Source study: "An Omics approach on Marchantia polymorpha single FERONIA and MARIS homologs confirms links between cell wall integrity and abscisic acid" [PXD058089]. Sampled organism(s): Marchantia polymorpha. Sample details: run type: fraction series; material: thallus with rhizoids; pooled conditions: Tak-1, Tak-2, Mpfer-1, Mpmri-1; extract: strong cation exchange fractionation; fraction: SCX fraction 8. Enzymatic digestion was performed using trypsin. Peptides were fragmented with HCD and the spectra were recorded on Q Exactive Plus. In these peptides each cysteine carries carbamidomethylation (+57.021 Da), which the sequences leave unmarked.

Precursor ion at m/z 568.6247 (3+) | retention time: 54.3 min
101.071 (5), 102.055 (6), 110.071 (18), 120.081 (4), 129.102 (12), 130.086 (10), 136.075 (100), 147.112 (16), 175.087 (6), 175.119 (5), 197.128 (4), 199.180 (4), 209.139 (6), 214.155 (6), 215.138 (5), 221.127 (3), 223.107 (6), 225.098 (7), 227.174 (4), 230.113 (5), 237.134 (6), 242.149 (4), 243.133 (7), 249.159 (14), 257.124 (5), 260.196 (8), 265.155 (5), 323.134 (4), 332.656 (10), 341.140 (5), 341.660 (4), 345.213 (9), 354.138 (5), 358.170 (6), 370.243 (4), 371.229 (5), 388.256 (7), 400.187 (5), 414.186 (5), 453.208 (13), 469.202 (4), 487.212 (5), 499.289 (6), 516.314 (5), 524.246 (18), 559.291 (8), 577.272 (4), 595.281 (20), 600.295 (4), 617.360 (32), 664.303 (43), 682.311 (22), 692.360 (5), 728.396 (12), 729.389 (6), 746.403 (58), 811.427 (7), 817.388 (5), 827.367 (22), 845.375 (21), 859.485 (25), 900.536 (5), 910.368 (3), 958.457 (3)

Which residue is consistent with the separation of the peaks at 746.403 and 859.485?
For a gap of 113.082, the match is leucine or isoleucine (L/I), with residue mass 113.084.

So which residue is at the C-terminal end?
K, lysine.

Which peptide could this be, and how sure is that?
HSEVAASYIETQQLK
Confidence: confident

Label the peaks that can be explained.
101.071 (imm. Q), 102.055 (imm. E), 110.071 (imm. H), 129.102 (y1-H2O), 130.086 (y1-NH3), 136.075 (imm. Y), 147.112 (y1), 214.155 (int QL-CO), 215.138 (int IE-CO), 225.098 (b2), 230.113 (int TQ), 242.149 (int QL), 243.133 (int IE), 257.124 (int QQ), 260.196 (y2), 332.656 (b7-H2O++), 341.660 (b7++), 354.138 (b3), 358.170 (int TQQ), 370.243 (y3-H2O), 371.229 (y3-NH3), 388.256 (y3), 414.186 (b8-H2O++), 453.208 (b4), 487.212 (int ETQQ), 499.289 (y4-NH3), 516.314 (y4), 524.246 (b5), 577.272 (b6-H2O), 595.281 (b6), 617.360 (y5), 664.303 (b7-H2O), 682.311 (b7), 728.396 (y6-H2O), 746.403 (y6), 827.367 (b8-H2O), 845.375 (b8), 859.485 (y7), 958.457 (b9)